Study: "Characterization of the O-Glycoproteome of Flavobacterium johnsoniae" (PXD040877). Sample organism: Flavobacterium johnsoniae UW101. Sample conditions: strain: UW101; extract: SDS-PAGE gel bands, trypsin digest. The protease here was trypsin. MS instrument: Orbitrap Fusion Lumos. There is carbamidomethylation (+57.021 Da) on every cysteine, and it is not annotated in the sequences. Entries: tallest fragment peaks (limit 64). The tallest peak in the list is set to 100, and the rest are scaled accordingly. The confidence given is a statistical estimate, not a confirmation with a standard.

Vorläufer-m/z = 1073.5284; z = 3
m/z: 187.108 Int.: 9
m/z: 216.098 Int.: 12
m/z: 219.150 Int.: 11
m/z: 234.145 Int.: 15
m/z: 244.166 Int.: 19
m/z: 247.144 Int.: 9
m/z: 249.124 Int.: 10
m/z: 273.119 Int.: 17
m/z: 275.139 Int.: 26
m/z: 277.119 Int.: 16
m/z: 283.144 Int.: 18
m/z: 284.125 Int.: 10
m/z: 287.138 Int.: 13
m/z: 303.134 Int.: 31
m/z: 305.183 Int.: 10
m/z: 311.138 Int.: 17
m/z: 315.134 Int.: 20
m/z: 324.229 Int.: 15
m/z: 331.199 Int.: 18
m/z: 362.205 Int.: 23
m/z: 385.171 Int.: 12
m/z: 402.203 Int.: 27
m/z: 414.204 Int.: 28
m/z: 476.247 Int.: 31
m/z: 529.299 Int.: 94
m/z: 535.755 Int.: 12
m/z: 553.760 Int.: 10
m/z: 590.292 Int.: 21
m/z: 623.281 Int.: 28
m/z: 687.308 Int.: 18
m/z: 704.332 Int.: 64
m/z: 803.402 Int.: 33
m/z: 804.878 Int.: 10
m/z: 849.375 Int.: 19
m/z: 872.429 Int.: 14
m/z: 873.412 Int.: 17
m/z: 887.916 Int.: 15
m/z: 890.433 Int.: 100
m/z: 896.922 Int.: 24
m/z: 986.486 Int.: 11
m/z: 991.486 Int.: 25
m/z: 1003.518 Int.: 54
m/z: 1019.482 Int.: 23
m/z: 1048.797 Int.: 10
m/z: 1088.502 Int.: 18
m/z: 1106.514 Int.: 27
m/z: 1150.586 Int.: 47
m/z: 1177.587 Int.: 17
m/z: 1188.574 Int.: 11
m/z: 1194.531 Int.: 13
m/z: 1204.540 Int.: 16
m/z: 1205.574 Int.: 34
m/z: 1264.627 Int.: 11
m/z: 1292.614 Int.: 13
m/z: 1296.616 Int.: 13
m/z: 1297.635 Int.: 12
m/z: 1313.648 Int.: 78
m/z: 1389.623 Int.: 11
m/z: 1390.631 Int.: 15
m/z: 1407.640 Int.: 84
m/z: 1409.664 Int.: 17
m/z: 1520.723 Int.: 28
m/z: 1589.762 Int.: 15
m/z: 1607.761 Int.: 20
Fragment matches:
187.108 SV internal
216.098 SQ internal
234.145 y(2)
273.119 SQG internal
283.144 YF-CO internal
284.125 PEG internal
287.138 y(6)-NH3++
303.134 b(5)-H2O++
305.183 y(3)
311.138 YF internal
362.205 y(4)
402.203 y(8)++
476.247 y(5)
553.760 b(10)++
590.292 y(6)
623.281 b(5)
687.308 y(7)-NH3
704.332 y(7)
803.402 y(8)
849.375 b(7)
872.429 y(9)-H2O
873.412 y(9)-NH3
887.916 b(17)-H2O++
890.433 y(9)
896.922 b(17)++
986.486 y(10)-NH3
991.486 a(9)
1003.518 y(10)
1019.482 b(9)
1088.502 b(10)-H2O
1106.514 b(10)
1150.586 y(11)
1177.587 a(11)
1205.574 b(11)
1292.614 b(12)
1296.616 y(12)-NH3
1313.648 y(12)
1389.623 b(13)-H2O
1390.631 b(13)-H2O M+1
1407.640 b(13)
1520.723 b(14)
1607.761 b(15)
Candidate: ESSYRPEGLSVSDLSQGIYFLSVNNNGASK 99%
Modified residues: none; Theoretical neutral mass: 3217.5528 Da; Precursor mass error: +3.3 ppm; Explained intensity: 73%; Protein: Secretion system C-terminal sorting domain-containing protein (Fjoh_3855, A5FD52); Protein positions: 248-277; Neutral mass: 3217.563 Da